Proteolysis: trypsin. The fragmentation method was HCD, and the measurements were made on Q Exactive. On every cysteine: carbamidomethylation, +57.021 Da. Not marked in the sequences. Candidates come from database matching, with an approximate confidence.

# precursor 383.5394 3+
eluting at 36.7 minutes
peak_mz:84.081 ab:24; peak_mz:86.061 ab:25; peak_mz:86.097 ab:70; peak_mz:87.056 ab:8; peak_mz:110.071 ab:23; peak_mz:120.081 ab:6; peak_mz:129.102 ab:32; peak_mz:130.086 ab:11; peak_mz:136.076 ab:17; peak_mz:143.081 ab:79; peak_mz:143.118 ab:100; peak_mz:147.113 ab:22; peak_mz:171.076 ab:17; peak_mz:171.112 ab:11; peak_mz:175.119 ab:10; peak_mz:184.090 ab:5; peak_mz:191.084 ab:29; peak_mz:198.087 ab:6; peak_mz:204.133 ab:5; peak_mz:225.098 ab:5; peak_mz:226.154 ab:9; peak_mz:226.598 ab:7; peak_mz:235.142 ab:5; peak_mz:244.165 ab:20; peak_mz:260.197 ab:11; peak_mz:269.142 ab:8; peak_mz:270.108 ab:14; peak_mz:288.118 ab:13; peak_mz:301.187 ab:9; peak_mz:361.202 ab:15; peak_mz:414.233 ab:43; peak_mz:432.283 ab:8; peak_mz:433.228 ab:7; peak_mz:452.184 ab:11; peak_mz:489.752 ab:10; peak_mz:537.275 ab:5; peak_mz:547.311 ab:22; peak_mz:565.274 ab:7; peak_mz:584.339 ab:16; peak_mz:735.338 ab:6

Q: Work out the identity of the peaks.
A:
y1 +K 147.113
y2 +P 244.165
y3 +G 301.187
y4 +P[Oxidation] 414.233
y6 +GL 584.339
y7^2 +H 361.202
y9^2 +GS 433.228
y10^2 +P[Oxidation] 489.752
b2 +GI 171.112
b6 565.274
y1-18 129.102
y1-17 130.086
y2-18 226.154
a2 143.118
a6 537.275
int(P[Oxidation]G-28) 143.081
int(P[Oxidation]G) 171.076
int(SH) 225.098
K-17 immonium 84.081
L/I immonium 86.097
H immonium 110.071

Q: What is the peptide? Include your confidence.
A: {"GIP[Oxidation]GSHGLP[Oxidation]GPK": "90%"}

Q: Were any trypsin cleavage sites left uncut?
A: Missed sites: 0.

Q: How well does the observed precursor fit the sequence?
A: The deviation from the calculated m/z of 383.5401 is -1.9 ppm.